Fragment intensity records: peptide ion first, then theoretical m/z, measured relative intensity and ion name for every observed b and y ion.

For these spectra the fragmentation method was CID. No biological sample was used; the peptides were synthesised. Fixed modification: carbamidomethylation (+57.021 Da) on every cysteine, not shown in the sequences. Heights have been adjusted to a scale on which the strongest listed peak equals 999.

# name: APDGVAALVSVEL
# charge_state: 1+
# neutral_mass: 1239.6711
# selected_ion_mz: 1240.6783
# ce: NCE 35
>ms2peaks
[440.214,97] "b5"
[511.251,171] "b6"
[582.288,146] "b7"
[659.397,24] "y6"
[695.372,414] "b8"
[730.435,24] "y7"
[794.441,999] "b9"
[801.472,24] "y8"
[881.473,268] "b10"
[957.562,37] "y10"
[980.541,597] "b11"
[1109.584,999] "b12"
[1169.641,24] "y12"
END

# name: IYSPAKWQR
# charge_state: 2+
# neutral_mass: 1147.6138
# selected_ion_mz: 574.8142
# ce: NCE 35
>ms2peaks
[175.119,20] "y1"
[277.155,130] "b2"
[303.178,30] "y2"
[309.180,20] "y4^2"
[344.698,40] "y5^2"
[364.187,110] "b3"
[393.224,360] "y6^2"
[436.741,999] "y7^2"
[489.257,180] "y3"
[518.272,290] "y8^2"
[532.277,30] "b5"
[617.352,100] "y4"
[688.389,60] "y5"
[785.442,500] "y6"
[846.451,20] "b7"
[872.474,390] "y7"
[974.509,20] "b8"
[1035.537,20] "y8"
END

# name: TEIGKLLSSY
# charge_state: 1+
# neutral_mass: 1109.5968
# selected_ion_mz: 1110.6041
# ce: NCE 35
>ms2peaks
[344.182,50] "b3"
[401.203,40] "b4"
[469.229,20] "y4"
[529.298,170] "b5"
[582.313,20] "y5"
[642.382,509] "b6"
[710.408,160] "y6"
[755.466,899] "b7"
[767.430,220] "y7"
[842.498,509] "b8"
[880.514,410] "y8"
[929.530,999] "b9"
[1009.556,10] "y9"
END

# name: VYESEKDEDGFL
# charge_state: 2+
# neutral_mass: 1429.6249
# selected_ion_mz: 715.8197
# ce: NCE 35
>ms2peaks
[263.139,80] "b2"
[279.170,30] "y2"
[336.192,20] "y3"
[392.182,40] "b3"
[451.219,20] "y4"
[476.717,10] "y8^2"
[479.214,30] "b4"
[548.227,10] "b9^2"
[576.738,40] "b10^2"
[580.261,40] "y5"
[584.754,60] "y10^2"
[608.256,100] "b5"
[650.272,999] "b11^2"
[666.286,50] "y11^2"
[695.288,40] "y6"
[736.351,30] "b6"
[823.383,100] "y7"
[851.378,40] "b7"
[952.426,50] "y8"
[980.421,80] "b8"
[1039.458,130] "y9"
[1095.448,90] "b9"
[1152.469,170] "b10"
[1168.500,160] "y10"
[1299.538,60] "b11"
END

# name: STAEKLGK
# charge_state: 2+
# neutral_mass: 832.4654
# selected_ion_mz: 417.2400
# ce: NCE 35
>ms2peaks
[147.113,30] "y1"
[189.087,190] "b2"
[204.134,50] "y2"
[260.124,20] "b3"
[287.682,80] "y5^2"
[315.676,40] "b6^2"
[317.218,90] "y3"
[323.200,380] "y6^2"
[344.187,40] "b7^2"
[373.724,240] "y7^2"
[389.167,200] "b4"
[445.313,140] "y4"
[517.262,60] "b5"
[574.356,250] "y5"
[630.346,140] "b6"
[645.393,999] "y6"
[687.367,70] "b7"
[746.441,20] "y7"
END

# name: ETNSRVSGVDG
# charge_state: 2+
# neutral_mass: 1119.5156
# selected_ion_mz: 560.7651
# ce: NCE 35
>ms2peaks
[191.066,644] "y2"
[231.098,64] "b2"
[290.135,32] "y3"
[344.175,32] "b6^2"
[347.156,161] "y4"
[387.691,64] "b7^2"
[388.698,48] "y8^2"
[416.201,129] "b8^2"
[434.188,806] "y5"
[445.720,48] "y9^2"
[465.736,741] "b9^2"
[496.244,48] "y10^2"
[523.249,999] "b10^2"
[533.257,612] "y6"
[588.274,113] "b5"
[687.342,467] "b6"
[689.358,81] "y7"
[774.374,274] "b7"
[776.390,81] "y8"
[831.396,161] "b8"
[890.433,177] "y9"
[930.464,854] "b9"
[991.480,16] "y10"
END

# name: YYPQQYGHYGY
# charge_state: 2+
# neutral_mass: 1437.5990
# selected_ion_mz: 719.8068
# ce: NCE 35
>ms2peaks
[327.134,50] "b2"
[402.166,20] "y3"
[539.225,20] "y4"
[556.743,999] "y9^2"
[596.246,40] "y5"
[600.759,10] "b9^2"
[629.270,40] "b10^2"
[638.275,30] "y10^2"
[680.304,20] "b5"
[759.310,50] "y6"
[843.367,20] "b6"
[887.368,30] "y7"
[1037.448,10] "b8"
[1112.480,250] "y9"
END

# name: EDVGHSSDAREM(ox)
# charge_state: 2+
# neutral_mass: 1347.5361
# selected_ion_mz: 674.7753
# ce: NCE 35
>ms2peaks
[295.096,20] "y2"
[451.197,60] "y3"
[474.696,290] "y8^2"
[503.206,160] "y9^2"
[522.234,619] "y4"
[527.731,30] "b10^2"
[538.226,230] "b5"
[552.741,999] "y10^2"
[592.252,90] "b11^2"
[610.254,120] "y11^2"
[625.258,170] "b6"
[637.261,70] "y5"
[712.290,10] "b7"
[724.293,220] "y6"
[811.325,500] "y7"
[827.317,340] "b8"
[898.354,30] "b9"
[948.384,60] "y8"
[1005.405,110] "y9"
[1054.455,30] "b10"
[1183.497,20] "b11"
END

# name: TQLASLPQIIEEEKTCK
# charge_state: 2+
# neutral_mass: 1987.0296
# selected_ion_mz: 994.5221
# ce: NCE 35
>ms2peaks
[343.198,30] "b3"
[408.191,30] "y3"
[414.235,20] "b4"
[501.267,20] "b5"
[536.286,30] "y4"
[614.351,50] "b6"
[665.329,40] "y5"
[687.850,40] "y11^2"
[744.392,20] "y12^2"
[787.908,20] "y13^2"
[794.371,60] "y6"
[823.427,50] "y14^2"
[839.462,20] "b8"
[879.969,170] "y15^2"
[923.414,110] "y7"
[952.546,20] "b9"
[1036.498,110] "y8"
[1149.582,50] "y9"
[1277.641,20] "y10"
[1374.693,999] "y11"
[1487.777,90] "y12"
[1574.809,110] "y13"
[1645.847,60] "y14"
[1758.931,30] "y15"
END

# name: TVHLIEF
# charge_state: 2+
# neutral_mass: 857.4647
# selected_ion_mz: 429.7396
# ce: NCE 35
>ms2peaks
[166.086,480] "y1"
[201.123,20] "b2"
[295.129,110] "y2"
[338.182,60] "b3"
[347.200,90] "b6^2"
[408.213,30] "y3"
[451.266,70] "b4"
[564.350,370] "b5"
[658.356,30] "y5"
[693.393,999] "b6"
END